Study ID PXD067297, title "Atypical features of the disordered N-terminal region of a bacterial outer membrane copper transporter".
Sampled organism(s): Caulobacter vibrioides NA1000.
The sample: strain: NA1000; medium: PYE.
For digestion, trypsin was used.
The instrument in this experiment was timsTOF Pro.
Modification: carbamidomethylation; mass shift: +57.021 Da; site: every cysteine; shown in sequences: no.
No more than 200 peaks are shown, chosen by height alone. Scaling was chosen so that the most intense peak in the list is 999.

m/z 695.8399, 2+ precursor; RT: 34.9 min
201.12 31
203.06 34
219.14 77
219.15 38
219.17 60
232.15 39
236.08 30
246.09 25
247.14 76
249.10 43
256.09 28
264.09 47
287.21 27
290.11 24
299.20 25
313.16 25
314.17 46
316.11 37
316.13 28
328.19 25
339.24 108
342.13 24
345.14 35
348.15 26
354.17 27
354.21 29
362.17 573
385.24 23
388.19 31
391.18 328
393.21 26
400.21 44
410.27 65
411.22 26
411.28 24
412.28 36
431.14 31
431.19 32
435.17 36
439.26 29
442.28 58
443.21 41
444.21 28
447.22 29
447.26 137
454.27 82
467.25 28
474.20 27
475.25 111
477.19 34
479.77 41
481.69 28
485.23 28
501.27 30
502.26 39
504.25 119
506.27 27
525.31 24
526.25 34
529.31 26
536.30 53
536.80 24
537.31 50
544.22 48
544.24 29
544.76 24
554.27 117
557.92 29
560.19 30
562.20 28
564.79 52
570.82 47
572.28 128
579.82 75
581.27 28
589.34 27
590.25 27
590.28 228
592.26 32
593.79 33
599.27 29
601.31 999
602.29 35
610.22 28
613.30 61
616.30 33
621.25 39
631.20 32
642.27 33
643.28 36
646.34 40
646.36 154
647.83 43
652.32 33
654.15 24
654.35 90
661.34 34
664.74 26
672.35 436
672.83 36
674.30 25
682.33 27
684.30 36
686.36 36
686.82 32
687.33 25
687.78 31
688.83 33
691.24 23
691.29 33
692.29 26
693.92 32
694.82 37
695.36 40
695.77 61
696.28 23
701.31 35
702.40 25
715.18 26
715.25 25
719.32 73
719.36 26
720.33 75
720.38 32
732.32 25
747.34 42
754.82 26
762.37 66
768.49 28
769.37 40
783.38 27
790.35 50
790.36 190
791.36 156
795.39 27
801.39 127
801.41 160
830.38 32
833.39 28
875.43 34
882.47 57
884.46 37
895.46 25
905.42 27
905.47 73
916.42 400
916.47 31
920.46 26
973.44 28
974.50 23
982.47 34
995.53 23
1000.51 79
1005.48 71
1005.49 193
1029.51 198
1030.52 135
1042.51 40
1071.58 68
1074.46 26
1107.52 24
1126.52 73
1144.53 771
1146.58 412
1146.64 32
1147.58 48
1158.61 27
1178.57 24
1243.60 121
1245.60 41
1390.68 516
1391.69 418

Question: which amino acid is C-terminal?
E (glutamate).

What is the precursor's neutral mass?
1389.665 Da, which is the difference m/z − 1.00728 multiplied by 2.

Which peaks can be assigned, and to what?
mz,ion
219.15,a_2
247.14,b_2
316.11,internal DEA
328.19,internal VDL
339.24,internal PLK
362.17,b_3
391.18,y_3
410.27,internal APLK
411.22,internal EAPL
411.28,internal APLK isotope
447.26,a_4
475.25,b_4
572.28,b_5-H2O
590.28,b_5
601.31,y_5
613.30,b_11-H2O++
654.35,y_6-H2O
672.35,y_6
686.82,prec-H2O++
687.33,prec-H2O++ isotope
701.31,b_6-H2O
719.32,b_6
783.38,y_7-H2O
790.36,b_7
791.36,b_7 isotope
801.39,y_7
916.42,y_8
982.47,b_9-H2O
1000.51,b_9
1029.51,y_9
1030.52,y_9 isotope
1126.52,y_10-H2O
1144.53,y_10
1243.60,b_11

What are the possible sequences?
FVDLDEAPLKDE, probability 0.99

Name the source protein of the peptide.
Phytoene/squalene synthase family protein (CCNA_02066, A0A0H3CB12), residues 104 to 115.

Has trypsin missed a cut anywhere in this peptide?
missed=1; after K10.

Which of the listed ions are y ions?
y3, y5, y6, y7, y8, y9 and y10.

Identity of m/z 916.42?
Identity of m/z 916.42: y_8 - the last 8 residues (DEAPLKDE), charge 1+.